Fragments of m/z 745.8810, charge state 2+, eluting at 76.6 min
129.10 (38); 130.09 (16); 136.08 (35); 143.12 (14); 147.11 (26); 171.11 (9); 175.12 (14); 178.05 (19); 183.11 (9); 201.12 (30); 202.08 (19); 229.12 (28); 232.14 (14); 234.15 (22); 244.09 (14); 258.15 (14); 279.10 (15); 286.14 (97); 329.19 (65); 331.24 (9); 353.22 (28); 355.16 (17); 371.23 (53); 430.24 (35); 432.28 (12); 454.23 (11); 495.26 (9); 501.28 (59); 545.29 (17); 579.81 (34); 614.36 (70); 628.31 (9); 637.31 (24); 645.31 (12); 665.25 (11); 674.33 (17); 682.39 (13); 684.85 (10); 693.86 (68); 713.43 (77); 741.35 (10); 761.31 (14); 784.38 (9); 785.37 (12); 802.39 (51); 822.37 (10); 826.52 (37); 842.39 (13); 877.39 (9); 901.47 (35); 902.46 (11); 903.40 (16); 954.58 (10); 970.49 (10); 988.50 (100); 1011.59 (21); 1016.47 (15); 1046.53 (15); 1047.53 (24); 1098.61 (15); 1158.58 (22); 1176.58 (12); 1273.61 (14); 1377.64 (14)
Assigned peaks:
| m/z | ion |
|---|---|
| 175.12 | y1 +R |
| 232.14 | y2 +G |
| 329.19 | y3 +P |
| 430.24 | y4 +T |
| 501.28 | y5 +A |
| 614.36 | y6 +I |
| 713.43 | y7 +V |
| 826.52 | y8 +I |
| 954.58 | y9 +Q |
| 1011.59 | y10 +G |
| 279.10 | b2 +YD |
| 665.25 | b6 |
| 761.31 | b7-NH3 |
| 136.08 | Y immonium |
Assignment: YDNSGQIVIATPGR - high, 99%
Modified residues: none
Chemical formula: C64H103N19O22
Precursor error: -3.4 ppm
Bonds covered: 11 of 13
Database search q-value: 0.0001
Protein match: ATP-dependent RNA helicase MAK5 (MAK5, P38112)
Position in protein: 296-309
Organism: Saccharomyces cerevisiae

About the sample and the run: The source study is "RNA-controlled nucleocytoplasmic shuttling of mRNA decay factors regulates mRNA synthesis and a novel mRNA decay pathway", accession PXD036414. This one is from Saccharomyces cerevisiae. Sample details: treatment: anti-FLAG pull-down (bait Xrn1-FLAG); extract: SDS-PAGE in-gel tryptic digest. Protein cleavage by trypsin. The instrument was Q Exactive, and the fragmentation method was HCD.